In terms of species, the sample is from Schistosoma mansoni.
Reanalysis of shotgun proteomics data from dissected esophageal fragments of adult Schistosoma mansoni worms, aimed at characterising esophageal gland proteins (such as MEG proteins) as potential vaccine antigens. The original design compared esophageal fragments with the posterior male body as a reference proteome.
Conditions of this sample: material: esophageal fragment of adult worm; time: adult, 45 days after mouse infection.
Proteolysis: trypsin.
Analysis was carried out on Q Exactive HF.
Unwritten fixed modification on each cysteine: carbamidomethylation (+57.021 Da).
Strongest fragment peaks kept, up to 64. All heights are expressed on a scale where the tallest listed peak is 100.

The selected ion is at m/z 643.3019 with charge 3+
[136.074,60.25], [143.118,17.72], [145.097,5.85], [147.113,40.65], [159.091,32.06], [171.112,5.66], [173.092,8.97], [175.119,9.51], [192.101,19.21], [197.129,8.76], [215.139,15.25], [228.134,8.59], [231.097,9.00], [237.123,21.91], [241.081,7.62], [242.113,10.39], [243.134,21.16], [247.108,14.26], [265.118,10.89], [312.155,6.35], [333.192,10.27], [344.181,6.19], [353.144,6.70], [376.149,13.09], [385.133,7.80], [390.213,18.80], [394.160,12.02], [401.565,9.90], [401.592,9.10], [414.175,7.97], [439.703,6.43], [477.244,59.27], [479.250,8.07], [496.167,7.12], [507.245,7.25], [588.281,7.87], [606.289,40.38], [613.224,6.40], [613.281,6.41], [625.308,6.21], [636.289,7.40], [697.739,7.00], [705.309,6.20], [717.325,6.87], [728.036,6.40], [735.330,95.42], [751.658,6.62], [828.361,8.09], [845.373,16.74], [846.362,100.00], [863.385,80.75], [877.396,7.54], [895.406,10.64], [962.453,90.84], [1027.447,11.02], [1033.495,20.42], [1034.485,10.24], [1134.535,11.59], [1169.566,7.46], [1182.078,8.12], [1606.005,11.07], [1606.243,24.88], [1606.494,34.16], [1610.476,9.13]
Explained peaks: 147.113 -> y1 | 333.192 -> y2 | 390.213 -> y3 | 477.244 -> y4 | 606.289 -> y5 | 735.330 -> y6 | 863.385 -> y7 | 962.453 -> y8 | 1033.495 -> y9 | 1134.535 -> y10 | 265.118 -> b2 | 394.160 -> b3 | 507.245 -> b4 | 636.289 -> b5 | 895.406 -> b8 | 588.281 -> y5-H2O | 717.325 -> y6-H2O | 845.373 -> y7-H2O | 846.362 -> y7-NH3 | 247.108 -> b2-H2O | 376.149 -> b3-H2O | 705.309 -> b6-H2O | 877.396 -> b8-H2O | 237.123 -> a2 | 479.250 -> a4 | 143.118 -> int AV-CO | 145.097 -> int AT-CO | 171.112 -> int AV | 173.092 -> int AT | 215.139 -> int EL-CO | 228.134 -> int VQ | 231.097 -> int TE | 243.134 -> int EL | 344.181 -> int TEL | 136.074 -> Imm-Y | 159.091 -> Imm-W
Call: YTELESATAVQEESGWK
Assignment confidence: very strong
Other possibilities: none found
Precursor mass error: -0.4 ppm | Share of listed intensity explained: 76% | Cleavages seen: 14 of 16 | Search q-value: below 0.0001 | Source protein: Transmembrane 9 superfamily member (A0A3Q0KRR9) | Order not shown by the fragments: Y1-T2, S6-A7